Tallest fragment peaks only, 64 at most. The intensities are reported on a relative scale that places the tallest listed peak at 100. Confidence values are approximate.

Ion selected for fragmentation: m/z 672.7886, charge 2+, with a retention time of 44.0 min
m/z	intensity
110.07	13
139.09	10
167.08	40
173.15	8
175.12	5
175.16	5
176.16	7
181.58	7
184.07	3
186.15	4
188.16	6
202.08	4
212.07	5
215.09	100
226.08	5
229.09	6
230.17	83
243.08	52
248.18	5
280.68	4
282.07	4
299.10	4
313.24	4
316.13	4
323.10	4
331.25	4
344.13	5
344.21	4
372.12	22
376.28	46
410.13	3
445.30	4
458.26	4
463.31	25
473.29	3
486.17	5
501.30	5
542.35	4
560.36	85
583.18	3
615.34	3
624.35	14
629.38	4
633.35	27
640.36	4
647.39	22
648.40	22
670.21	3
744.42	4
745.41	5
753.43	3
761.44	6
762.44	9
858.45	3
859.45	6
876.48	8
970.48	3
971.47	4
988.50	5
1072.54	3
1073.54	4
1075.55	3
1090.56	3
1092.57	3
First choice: (ac)-S(ph)MENNSPSK(tmt)
Confidence: confident, 99%
Chemical formula: C48[13C]4H87N13[15N]O23PS
Bond coverage: 5 of 8
Observed mass: 1343.563 Da
Order taken from the database: S1-N4
Fragment assignments: whole tag at 230.17; b2-H3PO4 at 243.08; internal-NNS at 316.13; b3-H3PO4 at 372.12; y1 at 376.28; y2-H2O at 445.30; y2 at 463.31; b4-H3PO4 at 486.17; y3-H2O at 542.35; y3 at 560.36; y4-H2O at 629.38; y4 at 647.39; y5-NH3 at 744.42; y5 at 761.44; y6-NH3 at 858.45

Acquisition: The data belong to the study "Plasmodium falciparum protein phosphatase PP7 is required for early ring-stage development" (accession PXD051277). This sample is of Plasmodium falciparum 3D7 origin. Experimental condition: strain: 3D7 DiCre PP7-HA:loxP; material: schizonts (saponin-lysed parasite pellet); medium: RPMI 1640 with Albumax II in human erythrocytes; extract: SMOAC phosphopeptide enrichment, basic reversed-phase fractionation; tmt channels: vehicle (DMSO) vs rapamycin-induced PP7 disruption, 5 each; fraction: fraction 4. Protease: trypsin. Spectra were recorded on Orbitrap Eclipse using HCD fragmentation.